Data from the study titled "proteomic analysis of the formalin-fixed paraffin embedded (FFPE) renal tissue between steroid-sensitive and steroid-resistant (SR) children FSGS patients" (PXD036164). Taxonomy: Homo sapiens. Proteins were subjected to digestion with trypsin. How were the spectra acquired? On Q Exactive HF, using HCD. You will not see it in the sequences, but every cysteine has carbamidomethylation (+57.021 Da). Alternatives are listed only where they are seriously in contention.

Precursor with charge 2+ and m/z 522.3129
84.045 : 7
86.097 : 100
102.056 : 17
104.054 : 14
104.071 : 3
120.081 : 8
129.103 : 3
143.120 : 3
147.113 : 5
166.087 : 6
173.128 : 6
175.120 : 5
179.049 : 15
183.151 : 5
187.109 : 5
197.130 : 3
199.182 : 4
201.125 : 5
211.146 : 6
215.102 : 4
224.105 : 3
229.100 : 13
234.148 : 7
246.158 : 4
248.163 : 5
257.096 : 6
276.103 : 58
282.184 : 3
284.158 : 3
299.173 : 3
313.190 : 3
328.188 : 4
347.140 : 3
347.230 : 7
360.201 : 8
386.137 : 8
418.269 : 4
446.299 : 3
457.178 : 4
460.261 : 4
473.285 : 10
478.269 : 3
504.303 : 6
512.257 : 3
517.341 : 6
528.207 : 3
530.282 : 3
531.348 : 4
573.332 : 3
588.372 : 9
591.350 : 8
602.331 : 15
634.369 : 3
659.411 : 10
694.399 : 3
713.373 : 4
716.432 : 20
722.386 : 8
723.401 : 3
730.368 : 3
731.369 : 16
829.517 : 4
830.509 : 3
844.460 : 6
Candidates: {"[+27.9949]-SVLGQLGITK": 0.70}
Precursor neutral mass: 1042.611 Da
Fragment annotation:
147.11,y1
248.16,y2
418.27,y4
531.35,y5
659.41,y6
716.43,y7
829.52,y8
215.10,b2
328.19,b3
129.10,y1-18
187.11,a2
299.17,LGQ internal
84.05,Imm-Q-17
86.10,Imm-L/I